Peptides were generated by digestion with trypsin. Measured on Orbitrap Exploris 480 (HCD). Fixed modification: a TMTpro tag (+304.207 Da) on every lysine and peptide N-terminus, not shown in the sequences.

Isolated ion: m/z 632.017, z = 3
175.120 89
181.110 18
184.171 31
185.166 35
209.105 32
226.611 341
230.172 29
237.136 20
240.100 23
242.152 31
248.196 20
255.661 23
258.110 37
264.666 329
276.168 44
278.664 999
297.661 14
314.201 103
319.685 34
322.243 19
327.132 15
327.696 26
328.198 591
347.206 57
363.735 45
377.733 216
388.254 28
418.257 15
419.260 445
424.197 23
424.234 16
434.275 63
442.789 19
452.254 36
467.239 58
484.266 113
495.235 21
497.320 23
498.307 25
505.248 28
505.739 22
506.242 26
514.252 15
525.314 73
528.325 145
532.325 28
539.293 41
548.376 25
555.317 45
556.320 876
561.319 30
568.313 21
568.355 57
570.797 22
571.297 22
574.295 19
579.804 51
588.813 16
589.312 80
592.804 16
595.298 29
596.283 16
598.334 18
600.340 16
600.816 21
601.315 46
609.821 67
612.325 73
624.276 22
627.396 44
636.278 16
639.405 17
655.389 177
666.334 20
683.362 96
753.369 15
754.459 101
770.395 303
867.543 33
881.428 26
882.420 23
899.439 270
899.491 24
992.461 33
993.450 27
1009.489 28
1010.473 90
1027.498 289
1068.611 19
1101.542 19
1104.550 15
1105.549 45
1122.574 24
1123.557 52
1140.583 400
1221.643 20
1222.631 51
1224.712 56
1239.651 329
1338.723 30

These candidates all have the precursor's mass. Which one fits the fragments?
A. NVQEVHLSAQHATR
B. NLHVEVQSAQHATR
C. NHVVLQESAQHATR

Candidate C. How many b and y ions does each candidate match? 8 for A, 8 for B and 24 for C.

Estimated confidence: 99%
Explained peaks: 278.664: b2^2, 556.320: b2, 328.198: b3^2, 419.260: b1, 1140.583: y10, 1239.651: y11, 770.395: y7, 1027.498: y9, 899.439: y8, 377.733: b4^2, 655.389: b3, 528.325: a2, 484.266: y4, 754.459: b4, 683.362: y6, 1010.473: y9-NH3, 175.120: y1, 612.325: y5, 434.275: b5^2, 467.239: y4-NH3, 347.206: y3, 1123.557: y10-NH3, 1222.631: y11-NH3, 276.168: y2, 627.396: a3, 539.293: b2-NH3, 258.110: internal QE, 319.685: b3-NH3^2, 867.543: b5, 209.105: internal HA, 242.152: internal LQ, 1338.723: y12, 595.298: y5-NH3, 1009.489: y9-H2O, 505.248: y9-H2O^2, 881.428: y8-H2O, 506.242: y9-NH3^2 isotope, 498.307: b6^2, 1122.574: y10-H2O, 882.420: y8-NH3, 424.197: internal SAQH, 240.100: internal QE-H2O, 505.739: y9-NH3^2, 571.297: y10^2 isotope, 570.797: y10^2, 237.136: internal HV, 666.334: y6-NH3, 1221.643: y11-H2O, 181.110: internal HA-CO, 753.369: y7-NH3, 514.252: y9^2, 297.661: y5-H2O^2